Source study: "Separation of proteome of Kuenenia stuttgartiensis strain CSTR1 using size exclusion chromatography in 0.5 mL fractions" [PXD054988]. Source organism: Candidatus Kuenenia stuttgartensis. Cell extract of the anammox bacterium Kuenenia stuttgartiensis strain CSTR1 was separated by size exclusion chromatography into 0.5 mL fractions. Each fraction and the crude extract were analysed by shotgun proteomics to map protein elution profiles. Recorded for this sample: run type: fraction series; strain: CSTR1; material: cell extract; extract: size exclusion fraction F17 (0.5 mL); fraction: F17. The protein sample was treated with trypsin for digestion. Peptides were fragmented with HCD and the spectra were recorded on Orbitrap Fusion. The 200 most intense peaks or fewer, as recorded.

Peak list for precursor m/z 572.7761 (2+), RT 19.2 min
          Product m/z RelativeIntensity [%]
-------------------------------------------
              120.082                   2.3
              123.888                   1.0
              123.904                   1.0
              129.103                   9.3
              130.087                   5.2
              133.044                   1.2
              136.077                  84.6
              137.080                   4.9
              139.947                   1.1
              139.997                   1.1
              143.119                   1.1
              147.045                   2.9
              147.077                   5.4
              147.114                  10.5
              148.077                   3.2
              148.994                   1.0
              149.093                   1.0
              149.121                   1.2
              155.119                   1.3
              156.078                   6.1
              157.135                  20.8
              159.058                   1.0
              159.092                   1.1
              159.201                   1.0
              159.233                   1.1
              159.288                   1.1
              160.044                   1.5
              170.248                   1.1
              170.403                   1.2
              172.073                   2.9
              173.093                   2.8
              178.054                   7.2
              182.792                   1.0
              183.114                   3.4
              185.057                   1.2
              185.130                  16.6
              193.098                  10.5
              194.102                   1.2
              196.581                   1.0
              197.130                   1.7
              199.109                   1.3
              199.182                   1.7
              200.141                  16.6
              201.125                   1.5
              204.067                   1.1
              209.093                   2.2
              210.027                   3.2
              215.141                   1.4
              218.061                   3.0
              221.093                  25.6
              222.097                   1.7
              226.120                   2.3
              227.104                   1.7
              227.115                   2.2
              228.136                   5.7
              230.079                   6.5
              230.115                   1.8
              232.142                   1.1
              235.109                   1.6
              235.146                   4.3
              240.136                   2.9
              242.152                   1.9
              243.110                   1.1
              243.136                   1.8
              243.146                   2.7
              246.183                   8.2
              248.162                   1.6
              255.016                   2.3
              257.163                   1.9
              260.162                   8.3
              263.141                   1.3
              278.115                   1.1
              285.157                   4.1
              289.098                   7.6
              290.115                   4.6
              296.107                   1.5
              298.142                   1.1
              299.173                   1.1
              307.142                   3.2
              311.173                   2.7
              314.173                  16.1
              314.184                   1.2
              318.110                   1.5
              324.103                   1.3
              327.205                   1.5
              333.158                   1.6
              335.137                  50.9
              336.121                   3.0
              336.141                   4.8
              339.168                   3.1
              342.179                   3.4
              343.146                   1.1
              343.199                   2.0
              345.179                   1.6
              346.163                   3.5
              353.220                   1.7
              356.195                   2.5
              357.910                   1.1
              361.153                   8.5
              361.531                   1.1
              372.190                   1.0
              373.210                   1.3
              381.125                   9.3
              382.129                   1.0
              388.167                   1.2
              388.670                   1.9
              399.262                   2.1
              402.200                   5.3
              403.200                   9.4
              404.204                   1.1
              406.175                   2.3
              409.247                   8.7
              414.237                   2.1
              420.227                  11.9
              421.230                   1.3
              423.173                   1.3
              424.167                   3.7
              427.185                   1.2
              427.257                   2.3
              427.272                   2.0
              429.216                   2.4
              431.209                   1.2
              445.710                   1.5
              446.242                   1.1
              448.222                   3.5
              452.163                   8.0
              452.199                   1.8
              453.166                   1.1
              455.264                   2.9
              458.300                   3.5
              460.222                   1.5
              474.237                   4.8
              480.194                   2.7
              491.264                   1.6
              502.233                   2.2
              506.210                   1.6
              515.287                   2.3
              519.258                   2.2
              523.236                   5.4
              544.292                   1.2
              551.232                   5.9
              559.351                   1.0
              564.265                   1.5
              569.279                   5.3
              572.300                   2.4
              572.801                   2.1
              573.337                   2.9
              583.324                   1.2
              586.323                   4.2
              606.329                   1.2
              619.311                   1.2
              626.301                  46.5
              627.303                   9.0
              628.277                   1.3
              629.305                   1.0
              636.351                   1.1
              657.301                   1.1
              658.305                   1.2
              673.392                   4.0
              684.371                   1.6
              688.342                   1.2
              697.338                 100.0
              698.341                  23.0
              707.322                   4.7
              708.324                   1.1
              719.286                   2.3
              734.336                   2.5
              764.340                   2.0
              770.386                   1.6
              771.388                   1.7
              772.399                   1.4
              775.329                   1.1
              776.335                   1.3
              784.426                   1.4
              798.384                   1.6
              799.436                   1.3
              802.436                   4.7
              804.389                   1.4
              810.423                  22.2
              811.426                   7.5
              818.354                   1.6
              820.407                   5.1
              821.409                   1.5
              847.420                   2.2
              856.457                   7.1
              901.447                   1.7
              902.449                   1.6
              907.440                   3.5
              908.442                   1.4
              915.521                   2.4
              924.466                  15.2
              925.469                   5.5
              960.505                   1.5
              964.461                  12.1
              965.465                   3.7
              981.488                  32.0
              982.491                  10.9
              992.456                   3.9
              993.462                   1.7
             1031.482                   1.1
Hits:
  YGNIAGC[Carbamidomethyl]YVK	99%
Modified residues: carbamidomethylation on C7 | Monoisotopic mass: 1143.5383 Da | Precursor error: -0.6 ppm | Bond coverage: 9 of 9 | Species: Kuenenia stuttgartiensis | Observed mass: 1143.538 Da
Assignments: y1-H2O at 129.103, y1-NH3 at 130.087, Imm-C(cam) at 133.044, Imm-Y at 136.077, Imm-Y iso1 at 137.080, y1 at 147.114, int. IA-CO at 157.135, int. GN at 172.073, int. IA at 185.130, a2 at 193.098, a2 iso1 at 194.102, int. NI-CO at 200.141, int. GC[Carbamidomethyl] at 218.061, b2 at 221.093, b2 iso1 at 222.097, int. NI at 228.136, int. YV-CO at 235.146, int. IAG at 242.152, y2 at 246.183, int. YV at 263.141, int. GNI at 285.157, int. AGC[Carbamidomethyl] at 289.098, int. C[Carbamidomethyl]Y-CO at 296.107, int. NIA at 299.173, a3 at 307.142, b3-NH3 at 318.110, int. C[Carbamidomethyl]Y at 324.103, b3 at 335.137, b3 iso1 at 336.141, int. GNIA at 356.195, int. GC[Carbamidomethyl]Y at 381.125, int. GC[Carbamidomethyl]Y iso1 at 382.129, y3 at 409.247, a4 at 420.227, a4 iso1 at 421.230, int. C[Carbamidomethyl]YV at 423.173, b4 at 448.222, int. AGC[Carbamidomethyl]Y at 452.163, int. AGC[Carbamidomethyl]Y iso1 at 453.166, int. GC[Carbamidomethyl]YV at 480.194, a5 at 491.264, b5-NH3 at 502.233, b5 at 519.258, precursor-NH3^2 at 564.265, y4 at 569.279, y5 at 626.301, y5 iso1 at 627.303, y6 at 697.338, y6 iso1 at 698.341, b7-NH3 at 719.286, y7 at 810.423, y7 iso1 at 811.426, y8-NH3 at 907.440, y8-NH3 iso1 at 908.442, y8 at 924.466, y8 iso1 at 925.469, y9-NH3 at 964.461, y9-NH3 iso1 at 965.465, y9 at 981.488, y9 iso1 at 982.491